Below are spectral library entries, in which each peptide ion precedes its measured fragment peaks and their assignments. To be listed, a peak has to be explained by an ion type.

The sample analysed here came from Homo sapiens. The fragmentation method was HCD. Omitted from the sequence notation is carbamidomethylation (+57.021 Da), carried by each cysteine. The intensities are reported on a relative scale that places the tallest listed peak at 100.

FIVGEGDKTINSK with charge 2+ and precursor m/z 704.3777
120.081   51 imm F; 129.102   33 y1-H2O; 130.087   11 y1-NH3; 147.113   21 y1; 233.165   100 a2; 234.146   10 y2; 261.160   51 b2; 348.190   8 y3; 524.769   16 y10++; 574.300   29 y11++;
690.417   9 y6; 862.472   13 y8; 1048.524   36 y10; 1147.590   31 y11
Confidence: firm, 99%

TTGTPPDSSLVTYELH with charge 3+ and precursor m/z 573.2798
102.055   17 imm E; 110.072   45 imm H; 136.076   31 imm Y; 156.077   100 y1; 159.076   17 internal-TG; 173.128   23 internal-SL-CO; 175.107   30 a2; 201.123   21 internal-SL; 203.102   28 b2; 269.161   40 y2;
310.140   20 internal-PPD; 394.160   18 internal-TYE; 397.171   10 internal-PPDS; 561.263   35 y4; 662.316   81 y5; 679.339   32 y12++; 761.383   41 y6; 826.353   30 b9-H2O; 844.360   19 b9; 957.443   16 b10
Confidence: firm, 99%

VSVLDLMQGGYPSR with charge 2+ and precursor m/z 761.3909
101.072   11 imm Q; 136.076   12 imm Y; 159.113   20 a2; 169.097   11 b2-H2O; 175.119   26 y1; 185.165   15 internal-VL-CO; 187.108   40 b2; 201.124   12 internal-LD-CO; 213.160   12 internal-VL; 229.119   13 internal-LD;
268.166   73 b3-H2O; 286.177   28 b3; 328.187   23 internal-VLD; 342.178   10 y3-NH3; 342.203   12 internal-LDL; 359.204   63 y3; 415.219   15 internal-SVLD; 496.282   12 b5-H2O; 514.289   12 b5; 522.268   12 y4;
579.289   17 y5; 636.311   81 y6; 747.344   11 y7-NH3; 764.370   79 y7; 895.410   97 y8; 1008.494   52 y9; 1123.521   100 y10; 1236.606   55 y11; 1335.673   9 y12
Confidence: firm, 99%

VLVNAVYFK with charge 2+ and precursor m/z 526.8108
86.097   100 imm L/I; 120.081   11 imm F; 129.102   8 y1-H2O; 130.086   4 y1-NH3; 136.075   6 imm Y; 147.113   9 y1; 185.165   93 a2; 186.087   3 internal-NA; 213.160   56 b2; 214.119   5 internal-VN;
276.169   4 y2-H2O; 285.155   23 internal-VNA; 294.182   14 y2; 334.176   4 internal-AVY; 384.223   6 internal-VNAV; 448.216   7 internal-NAVY; 457.245   26 y3; 556.315   7 y4; 627.350   9 y5; 741.392   29 y6;
840.461   46 y7; 953.549   9 y8
Confidence: firm, 99%

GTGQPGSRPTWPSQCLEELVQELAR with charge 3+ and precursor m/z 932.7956
326.145   12 b4-H2O; 344.156   7 b4; 488.284   7 y4; 616.339   17 y5; 715.408   25 y6; 741.363   6 b8; 828.501   17 y7; 836.419   11 y14++; 957.541   20 y8; 1086.577   33 y9;
1097.555   7 y18-H2O++; 1125.543   21 b11; 1178.602   3 y20++; 1199.664   15 y10; 1218.612   13 y21-NH3++; 1227.121   100 y21++; 1487.748   3 y12; 1574.804   6 y13; 1671.820   3 y14
Confidence: firm, 99%